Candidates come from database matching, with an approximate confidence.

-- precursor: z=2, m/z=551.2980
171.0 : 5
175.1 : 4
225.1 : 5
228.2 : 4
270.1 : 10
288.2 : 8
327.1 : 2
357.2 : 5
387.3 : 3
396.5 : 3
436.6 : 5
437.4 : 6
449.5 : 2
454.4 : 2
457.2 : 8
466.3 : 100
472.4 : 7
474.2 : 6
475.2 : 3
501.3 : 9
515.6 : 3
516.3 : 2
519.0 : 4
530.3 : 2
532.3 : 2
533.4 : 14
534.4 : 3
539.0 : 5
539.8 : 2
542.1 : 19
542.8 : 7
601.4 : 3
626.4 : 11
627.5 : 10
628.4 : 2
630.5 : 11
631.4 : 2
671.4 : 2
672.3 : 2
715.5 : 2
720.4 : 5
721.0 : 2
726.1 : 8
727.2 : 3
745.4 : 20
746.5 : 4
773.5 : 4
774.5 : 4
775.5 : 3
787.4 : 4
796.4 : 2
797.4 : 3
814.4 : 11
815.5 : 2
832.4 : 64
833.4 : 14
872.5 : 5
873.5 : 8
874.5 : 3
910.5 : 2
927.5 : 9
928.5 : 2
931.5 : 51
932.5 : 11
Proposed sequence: AVVSDENVIR
Est. probability: 0.99
Modifications: none
Chemical formula: C46H80N14O17
Calculated monoisotopic mass: 1100.5826 Da
Mass error: -1.0 ppm
Matched intensity: 68%
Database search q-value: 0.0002
Precursor neutral mass: 1100.581 Da
Identified fragments:
mz,ion
466.3,y8^2+
832.4,y7
931.5,y8
745.4,y6
542.1,precursor-H2O^2+
833.4,y7 M+1
932.5,y8 M+1
814.4,b8
630.5,y5
270.1,b3
501.3,y4
927.5,b9
288.2,y2
357.2,b4
175.1,y1
746.5,y6 M+1
601.4,b6
387.3,y3
797.4,b8-NH3
815.5,b8 M+1
928.5,b9 M+1
910.5,b9-NH3
631.4,y5 M+1

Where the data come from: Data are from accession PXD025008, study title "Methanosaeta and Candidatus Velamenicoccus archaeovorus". The sample: run type: fraction series; organism: Methanosaeta and Candidatus Velamenicoccus archaeovorus (enrichment culture); material: cells; medium: methanogenic medium with limonene as carbon source; extract: 10 000 S pellet (10kS cells); fraction: gel slice 02. Digestion was done with trypsin. Acquisition: CID on LTQ Orbitrap Velos. MS2 resolution: low (0.5 m/z tolerance).